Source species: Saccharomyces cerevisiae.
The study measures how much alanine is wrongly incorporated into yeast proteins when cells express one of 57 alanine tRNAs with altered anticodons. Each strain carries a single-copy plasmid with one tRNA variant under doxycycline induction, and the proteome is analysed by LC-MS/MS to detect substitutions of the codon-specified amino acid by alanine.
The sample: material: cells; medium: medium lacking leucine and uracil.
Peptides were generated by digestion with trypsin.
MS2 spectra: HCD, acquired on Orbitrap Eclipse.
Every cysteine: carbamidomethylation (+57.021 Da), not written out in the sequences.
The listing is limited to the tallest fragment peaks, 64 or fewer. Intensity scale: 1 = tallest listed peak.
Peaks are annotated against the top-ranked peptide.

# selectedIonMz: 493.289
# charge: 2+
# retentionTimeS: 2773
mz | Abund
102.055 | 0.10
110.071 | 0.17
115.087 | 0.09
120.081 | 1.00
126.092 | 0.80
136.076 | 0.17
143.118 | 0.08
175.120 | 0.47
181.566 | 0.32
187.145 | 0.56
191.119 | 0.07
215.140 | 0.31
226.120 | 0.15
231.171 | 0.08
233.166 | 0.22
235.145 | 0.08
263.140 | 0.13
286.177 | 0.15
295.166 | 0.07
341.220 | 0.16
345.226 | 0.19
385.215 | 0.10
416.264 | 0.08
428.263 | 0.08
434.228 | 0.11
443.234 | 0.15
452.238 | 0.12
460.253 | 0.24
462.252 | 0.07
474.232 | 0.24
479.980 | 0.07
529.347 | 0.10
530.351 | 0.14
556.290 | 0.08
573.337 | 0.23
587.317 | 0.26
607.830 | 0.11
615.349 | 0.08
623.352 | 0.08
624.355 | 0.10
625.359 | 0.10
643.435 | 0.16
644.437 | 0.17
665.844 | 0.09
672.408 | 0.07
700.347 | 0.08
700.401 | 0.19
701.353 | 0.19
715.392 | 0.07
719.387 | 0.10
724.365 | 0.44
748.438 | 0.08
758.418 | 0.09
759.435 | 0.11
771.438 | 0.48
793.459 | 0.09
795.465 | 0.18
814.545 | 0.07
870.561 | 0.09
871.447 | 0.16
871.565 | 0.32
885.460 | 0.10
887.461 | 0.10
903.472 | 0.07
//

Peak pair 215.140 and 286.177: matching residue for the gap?
The distance between the peaks is 71.037, which fits the residue mass of alanine (A), 71.037.

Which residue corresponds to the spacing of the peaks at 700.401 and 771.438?
The residue matching the gap of 71.037 is alanine (A), residue mass 71.037.

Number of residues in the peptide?
The peptide has 9 residues.

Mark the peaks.
m/z 175.120: y1
m/z 474.232: y4
m/z 587.317: y5
m/z 700.401: y6
m/z 771.438: y7
m/z 215.140: b2
m/z 286.177: b3
m/z 187.145: a2

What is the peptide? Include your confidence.
1. TLALISPDR: 99%

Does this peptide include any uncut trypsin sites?
None were missed.

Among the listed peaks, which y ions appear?
y1, y4, y5, y6 and y7.

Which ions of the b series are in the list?
b2 and b3.

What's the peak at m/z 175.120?
m/z: 175.120 | Ion: y1 | Description: the last residue (R), charge 1+